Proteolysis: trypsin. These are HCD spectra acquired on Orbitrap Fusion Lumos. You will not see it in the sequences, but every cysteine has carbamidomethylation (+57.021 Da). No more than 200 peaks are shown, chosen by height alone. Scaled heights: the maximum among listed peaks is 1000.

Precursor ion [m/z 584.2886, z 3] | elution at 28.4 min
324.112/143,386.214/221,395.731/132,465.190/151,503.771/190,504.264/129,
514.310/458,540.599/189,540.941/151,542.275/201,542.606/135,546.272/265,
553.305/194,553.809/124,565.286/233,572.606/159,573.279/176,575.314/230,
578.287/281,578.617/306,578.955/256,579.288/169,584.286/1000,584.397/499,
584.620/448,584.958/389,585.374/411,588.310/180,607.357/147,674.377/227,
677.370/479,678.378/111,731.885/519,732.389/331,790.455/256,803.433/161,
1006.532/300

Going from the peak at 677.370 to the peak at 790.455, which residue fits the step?
The residue mass of leucine or isoleucine (L/I) is 113.084, which matches the gap of 113.085.

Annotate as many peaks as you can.
386.214 -> y3 +NPR | 514.310 -> y4 +K | 677.370 -> y5 +Y | 790.455 -> y6 +L | 395.731 -> y6^2 | 1006.532 -> y8 +SE | 503.771 -> y8^2 | 553.305 -> y9^2 +V | 674.377 -> y10^2 +K[GG] | 731.885 -> y11^2 +D | 578.287 -> p-H2O^3 | 584.286 -> p^3 | 553.809 -> y9^2+i | 578.617 -> p-H2O^3+i | 578.955 -> p-H2O^3+2i | 579.288 -> p-H2O^3+3i | 584.620 -> p^3+i | 584.958 -> p^3+2i | 678.378 -> y5+i | 732.389 -> y11^2+i

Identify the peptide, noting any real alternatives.
  CQDK[GG]VSELYKNPR: 0.99

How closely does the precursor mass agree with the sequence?
Against the calculated m/z of 584.2895, the error is -1.6 ppm.